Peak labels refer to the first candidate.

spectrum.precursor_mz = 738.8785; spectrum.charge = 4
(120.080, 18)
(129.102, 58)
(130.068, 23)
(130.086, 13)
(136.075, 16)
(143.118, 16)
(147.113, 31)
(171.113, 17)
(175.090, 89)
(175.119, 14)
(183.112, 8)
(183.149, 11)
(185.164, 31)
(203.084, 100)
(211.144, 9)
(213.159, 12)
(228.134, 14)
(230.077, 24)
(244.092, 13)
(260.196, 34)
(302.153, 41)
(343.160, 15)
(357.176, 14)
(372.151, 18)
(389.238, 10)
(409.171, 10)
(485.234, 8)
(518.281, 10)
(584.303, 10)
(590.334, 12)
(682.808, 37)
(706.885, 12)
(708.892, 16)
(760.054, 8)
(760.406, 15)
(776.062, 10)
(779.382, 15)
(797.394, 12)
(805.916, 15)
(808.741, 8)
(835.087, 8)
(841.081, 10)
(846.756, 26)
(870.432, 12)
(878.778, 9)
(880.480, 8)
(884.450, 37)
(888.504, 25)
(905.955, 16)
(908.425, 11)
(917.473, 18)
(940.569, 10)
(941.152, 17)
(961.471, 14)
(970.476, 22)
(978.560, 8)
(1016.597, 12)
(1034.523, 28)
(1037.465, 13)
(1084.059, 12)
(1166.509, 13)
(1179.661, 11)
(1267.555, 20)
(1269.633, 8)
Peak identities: 129.102 (y1-H2O); 130.086 (y1-NH3); 136.075 (imm(Y)); 143.118 (internal AV-CO); 147.113 (y1); 171.113 (internal AV); 175.090 (a2); 185.164 (internal VL-CO); 203.084 (b2); 213.159 (internal VL); 228.134 (internal LN); 244.092 (internal NE); 260.196 (y2); 302.153 (b3); 357.176 (internal LNE); 372.151 (internal NEQ); 389.238 (y3); 485.234 (internal LNEQ); 518.281 (y4); 590.334 (y9++); 760.406 (y6); 805.916 (y14++); 808.741 (y21+++); 846.756 (y22+++); 870.432 (y15++); 884.450 (y23+++); 888.504 (y7); 905.955 (y16++); 917.473 (y24+++); 941.152 (y25+++); 961.471 (y17-H2O++); 970.476 (y17++); 1016.597 (y8); 1034.523 (y18++); 1084.059 (y19++); 1179.661 (y9); 1269.633 (y22++)
Candidates:
1) MAVLNEQVKEAEGSSAEYKKEIEELK 0.99
PTMs: none; Molecular formula: C127H210N32O46S; Monoisotopic mass: 2951.4798 Da; Residues whose order the peaks leave open: E6-Q7, G13-E17, E21-I22

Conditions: Sample source (organism): Homo sapiens. The sample: clinical group: histologically normal; time: fetal; material: heart; extract: basic reversed-phase peptide fractionation; method: basic reversed-phase fractionation, LTQ Orbitrap Elite; fraction: 28. Enzyme used for proteolysis: trypsin. Fragmentation method: HCD.